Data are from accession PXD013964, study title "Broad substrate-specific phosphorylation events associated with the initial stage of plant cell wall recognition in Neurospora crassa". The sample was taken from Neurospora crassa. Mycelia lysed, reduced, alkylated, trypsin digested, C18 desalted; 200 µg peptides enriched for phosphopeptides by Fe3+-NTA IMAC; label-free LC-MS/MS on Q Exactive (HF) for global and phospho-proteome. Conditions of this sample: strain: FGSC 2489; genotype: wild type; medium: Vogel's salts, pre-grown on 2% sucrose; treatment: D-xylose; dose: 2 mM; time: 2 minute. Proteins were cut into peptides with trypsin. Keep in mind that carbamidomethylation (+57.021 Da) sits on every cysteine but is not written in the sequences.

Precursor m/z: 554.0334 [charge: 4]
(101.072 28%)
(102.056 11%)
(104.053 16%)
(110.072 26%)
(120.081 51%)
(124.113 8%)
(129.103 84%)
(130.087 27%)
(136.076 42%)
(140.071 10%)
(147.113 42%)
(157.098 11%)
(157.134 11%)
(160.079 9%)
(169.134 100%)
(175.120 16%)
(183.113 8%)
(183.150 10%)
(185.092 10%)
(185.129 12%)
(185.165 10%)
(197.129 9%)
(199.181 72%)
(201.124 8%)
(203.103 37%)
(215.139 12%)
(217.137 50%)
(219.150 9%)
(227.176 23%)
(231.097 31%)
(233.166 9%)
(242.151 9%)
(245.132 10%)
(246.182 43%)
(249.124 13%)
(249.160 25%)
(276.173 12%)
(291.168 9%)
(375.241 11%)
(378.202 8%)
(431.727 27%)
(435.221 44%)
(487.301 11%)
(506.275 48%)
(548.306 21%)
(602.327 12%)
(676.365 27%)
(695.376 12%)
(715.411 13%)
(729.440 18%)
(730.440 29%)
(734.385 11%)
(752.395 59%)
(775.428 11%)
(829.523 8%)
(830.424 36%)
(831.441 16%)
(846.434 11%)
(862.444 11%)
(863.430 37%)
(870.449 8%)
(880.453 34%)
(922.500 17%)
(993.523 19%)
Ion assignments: 147.113 -> y1 +K; 246.182 -> y2 +V; 846.434 -> y7; 245.132 -> b2 +LM; 862.444 -> b15++; 129.103 -> y1-H2O; 130.087 -> y1-NH3; 217.137 -> a2; 101.072 -> imm Q; 102.056 -> imm E; 104.053 -> imm M; 110.072 -> imm H
Suggested sequence: LMTELENAHSLKQDLEDVK
Chance of being right: 90%
Next best: n/a
Modifications: none
Theoretical neutral mass: 2212.1045 Da
Error: -0.0 ppm
Explained intensity: 24%
Backbone bonds with an ion: 5 of 18
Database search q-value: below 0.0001
From protein: ELK domain-containing protein (NCU04826, Q7S6K9)
Taxon: Neurospora crassa
Neutral mass: 2212.104 Da
Stretches of unproven order: L1-M2, T3-K12, Q13-L15, E16-D17